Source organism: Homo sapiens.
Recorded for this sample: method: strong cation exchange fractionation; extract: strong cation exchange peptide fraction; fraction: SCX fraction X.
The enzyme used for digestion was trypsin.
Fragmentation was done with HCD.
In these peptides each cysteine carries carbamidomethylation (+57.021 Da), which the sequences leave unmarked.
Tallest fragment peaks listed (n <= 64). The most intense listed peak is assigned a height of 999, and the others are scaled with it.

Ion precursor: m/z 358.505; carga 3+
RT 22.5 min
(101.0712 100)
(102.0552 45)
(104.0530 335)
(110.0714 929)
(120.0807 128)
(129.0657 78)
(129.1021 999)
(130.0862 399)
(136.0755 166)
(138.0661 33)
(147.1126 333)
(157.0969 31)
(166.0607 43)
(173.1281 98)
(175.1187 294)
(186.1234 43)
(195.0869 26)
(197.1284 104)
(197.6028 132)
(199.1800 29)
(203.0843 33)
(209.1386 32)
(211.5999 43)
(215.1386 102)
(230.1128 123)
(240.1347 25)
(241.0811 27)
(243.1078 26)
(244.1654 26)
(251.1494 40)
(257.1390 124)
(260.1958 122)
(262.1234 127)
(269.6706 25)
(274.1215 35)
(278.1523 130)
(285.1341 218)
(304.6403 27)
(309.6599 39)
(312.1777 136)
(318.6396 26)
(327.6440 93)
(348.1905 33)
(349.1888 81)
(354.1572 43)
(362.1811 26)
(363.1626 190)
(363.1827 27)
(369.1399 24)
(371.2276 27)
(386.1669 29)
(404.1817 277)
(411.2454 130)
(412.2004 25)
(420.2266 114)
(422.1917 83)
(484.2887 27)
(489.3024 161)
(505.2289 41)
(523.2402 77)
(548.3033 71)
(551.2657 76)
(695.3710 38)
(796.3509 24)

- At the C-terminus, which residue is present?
  Lysine [K].

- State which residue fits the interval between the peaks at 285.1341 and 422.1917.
  The step is 137.0576; histidine (H) has residue mass 137.0589 and matches it.

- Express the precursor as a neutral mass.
  It is 1072.493 Da, since (m/z − 1.00728) × 3 gives that value.

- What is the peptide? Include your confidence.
  HFHTMAAMK
Probability correct: 99%

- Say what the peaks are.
  immonium M = 104.0530; immonium H = 110.0714; immonium F = 120.0807; y1-H2O = 129.1021; y1-NH3 = 130.0862; y1 = 147.1126; internal MA = 203.0843; b3^2 = 211.5999; a2 = 257.1390; b4^2 = 262.1234; internal MAA = 274.1215; y2 = 278.1523; b2 = 285.1341; b5-H2O^2 = 318.6396; b5^2 = 327.6440; y3 = 349.1888; b6-H2O^2 = 354.1572; b6^2 = 363.1626; b3-H2O = 404.1817; y4 = 420.2266; b3 = 422.1917; b4-H2O = 505.2289; b4 = 523.2402; y5 = 551.2657; b7 = 796.3509

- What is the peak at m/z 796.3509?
  Ion b7 is the peak at m/z 796.3509: the first 7 residues (HFHTMAA), charge 1+.